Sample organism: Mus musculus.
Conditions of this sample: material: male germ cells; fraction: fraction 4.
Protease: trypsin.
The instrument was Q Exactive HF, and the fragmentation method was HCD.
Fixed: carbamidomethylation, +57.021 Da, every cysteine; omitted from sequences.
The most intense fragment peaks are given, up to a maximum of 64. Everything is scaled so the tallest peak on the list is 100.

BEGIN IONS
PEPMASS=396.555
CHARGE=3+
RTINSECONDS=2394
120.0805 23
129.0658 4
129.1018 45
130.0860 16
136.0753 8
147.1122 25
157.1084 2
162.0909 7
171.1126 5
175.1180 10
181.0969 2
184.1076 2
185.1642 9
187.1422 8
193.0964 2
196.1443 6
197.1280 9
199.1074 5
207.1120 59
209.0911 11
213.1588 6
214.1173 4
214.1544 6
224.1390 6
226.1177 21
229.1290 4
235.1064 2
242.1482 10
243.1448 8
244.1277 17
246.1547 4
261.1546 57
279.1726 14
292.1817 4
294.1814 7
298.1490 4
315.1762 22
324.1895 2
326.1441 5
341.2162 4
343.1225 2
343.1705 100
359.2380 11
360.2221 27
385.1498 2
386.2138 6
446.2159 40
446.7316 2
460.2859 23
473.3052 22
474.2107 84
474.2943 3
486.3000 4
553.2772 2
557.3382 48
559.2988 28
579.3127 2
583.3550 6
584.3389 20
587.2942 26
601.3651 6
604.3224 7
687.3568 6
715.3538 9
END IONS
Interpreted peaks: 147.1122 [y1 +K], 261.1546 [y2 +N], 360.2221 [y3 +V], 473.3052 [y4 +L], 601.3651 [y5 +Q], 343.1705 [b3 +RGE], 474.2107 [b4 +M], 587.2942 [b5 +L], 715.3538 [b6 +Q], 129.1018 [y1-H2O], 130.0860 [y1-NH3], 243.1448 [y2-H2O], 244.1277 [y2-NH3], 584.3389 [y5-NH3], 326.1441 [b3-NH3], 315.1762 [a3], 446.2159 [a4], 559.2988 [a5], 687.3568 [a6], 185.1642 [internal-LV-CO], 213.1588 [internal-LV], 214.1173 [internal-VN], 214.1544 [internal-LQ-CO], 242.1482 [internal-LQ], 341.2162 [internal-QLV]
Possible sequences:
1. RGEMLQLVNK: 99%
Modifications: none; Share of listed intensity explained: 63%; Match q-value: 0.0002; Protein: MCG1035416 (mCG_1035416, A0ABJ3HKR0); Position in protein: 129-138; Taxon: Mus musculus